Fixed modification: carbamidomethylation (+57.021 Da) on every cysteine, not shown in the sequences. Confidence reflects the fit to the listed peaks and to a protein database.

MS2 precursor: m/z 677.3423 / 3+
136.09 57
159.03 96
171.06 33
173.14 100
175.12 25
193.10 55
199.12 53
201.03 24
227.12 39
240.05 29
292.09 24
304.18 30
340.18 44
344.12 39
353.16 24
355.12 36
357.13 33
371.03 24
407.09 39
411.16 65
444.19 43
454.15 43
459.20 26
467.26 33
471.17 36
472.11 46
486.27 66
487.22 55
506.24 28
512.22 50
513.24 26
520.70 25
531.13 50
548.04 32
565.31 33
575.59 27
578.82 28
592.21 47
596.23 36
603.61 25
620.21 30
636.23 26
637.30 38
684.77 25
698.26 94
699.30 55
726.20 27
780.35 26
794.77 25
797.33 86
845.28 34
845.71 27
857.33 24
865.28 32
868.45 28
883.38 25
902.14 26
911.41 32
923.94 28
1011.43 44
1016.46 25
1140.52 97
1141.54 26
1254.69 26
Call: GYWQELIETIVWAHER, confident, 99%
Elemental formula: C95H136N24O26
Precursor error: -0.3 ppm
Bond coverage: 8 of 15
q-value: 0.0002
From protein: Photosystem I P700 chlorophyll a apoprotein A2 (psaB, Q10VT8)
Protein positions: 673-688
Taxon: Trichodesmium erythraeum
Measured neutral mass: 2029.005 Da
Residues whose order the peaks leave open: G1-W3, Q4-I7, T9-I10, A13-H14
Peak labels:
* 136.09 = Y immonium
* 159.03 = W immonium
* 175.12 = y1
* 193.10 = a2
* 304.18 = y2
* 407.09 = b3
* 506.24 = y8 2+
* 512.22 = y4
* 636.23 = a5
* 698.26 = y5
* 699.30 = y5 M+1
* 780.35 = y6-NH3
* 797.33 = y6
* 1011.43 = y8
* 1140.52 = y9
* 1141.54 = y9 M+1

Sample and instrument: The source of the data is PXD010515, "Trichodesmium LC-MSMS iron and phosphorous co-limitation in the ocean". The specimen is from Trichodesmium erythraeum IMS101. Recorded for this sample: strain: IMS101. Peptides were generated by digestion with trypsin. Mass spectrometer: Orbitrap Fusion. Fragment masses are of low resolution, good to about 0.5 m/z.